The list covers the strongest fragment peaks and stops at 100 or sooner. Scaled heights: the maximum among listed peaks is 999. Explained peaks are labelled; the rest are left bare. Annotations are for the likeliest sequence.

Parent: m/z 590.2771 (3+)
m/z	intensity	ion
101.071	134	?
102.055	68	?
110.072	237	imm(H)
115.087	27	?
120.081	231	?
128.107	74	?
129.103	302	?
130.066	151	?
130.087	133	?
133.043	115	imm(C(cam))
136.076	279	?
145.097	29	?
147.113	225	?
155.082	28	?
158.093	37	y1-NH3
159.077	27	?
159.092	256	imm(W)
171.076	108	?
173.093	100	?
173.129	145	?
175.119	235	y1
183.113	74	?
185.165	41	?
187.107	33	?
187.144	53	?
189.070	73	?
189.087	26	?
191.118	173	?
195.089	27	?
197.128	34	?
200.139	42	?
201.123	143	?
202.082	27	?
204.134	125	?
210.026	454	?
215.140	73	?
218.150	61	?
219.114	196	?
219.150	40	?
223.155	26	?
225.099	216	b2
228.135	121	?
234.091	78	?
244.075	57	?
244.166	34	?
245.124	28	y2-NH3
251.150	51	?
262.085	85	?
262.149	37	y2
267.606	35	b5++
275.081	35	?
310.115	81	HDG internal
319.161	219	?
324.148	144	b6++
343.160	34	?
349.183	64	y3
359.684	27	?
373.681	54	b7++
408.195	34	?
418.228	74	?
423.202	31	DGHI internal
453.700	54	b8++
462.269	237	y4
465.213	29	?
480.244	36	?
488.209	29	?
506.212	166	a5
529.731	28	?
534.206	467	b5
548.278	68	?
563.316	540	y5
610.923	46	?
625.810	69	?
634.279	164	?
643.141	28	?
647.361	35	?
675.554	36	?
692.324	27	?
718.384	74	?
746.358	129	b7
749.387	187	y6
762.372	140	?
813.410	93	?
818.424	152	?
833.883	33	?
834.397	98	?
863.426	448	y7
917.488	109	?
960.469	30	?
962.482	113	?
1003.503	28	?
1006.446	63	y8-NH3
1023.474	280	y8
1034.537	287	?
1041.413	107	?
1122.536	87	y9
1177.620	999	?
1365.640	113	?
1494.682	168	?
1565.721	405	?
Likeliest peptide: SHDGHIVC[Carbamidomethyl]NWTLSSR
Confidence in the match: 0.99
Could also be: none in contention
Modified residues: carbamidomethylation on C8; Elemental formula: C74H113N25O24S; Theoretical neutral mass: 1767.8111 Da; Intensity explained: 34%; Backbone bonds with an ion: 11 of 14; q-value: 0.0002; Protein match: ATP synthase, putative (Tb11.01.1190, Q383Y7); Species: Trypanosoma brucei; Measured neutral mass: 1767.809 Da

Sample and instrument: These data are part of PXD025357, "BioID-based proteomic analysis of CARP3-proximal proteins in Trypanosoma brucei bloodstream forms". Species sampled: Trypanosoma brucei. Conditions of this sample: material: cells; time: bloodstream form. The sample was digested using trypsin. Analysis was carried out on Q Exactive. Fragments with a clear isotope pattern were recalculated as singly charged ions.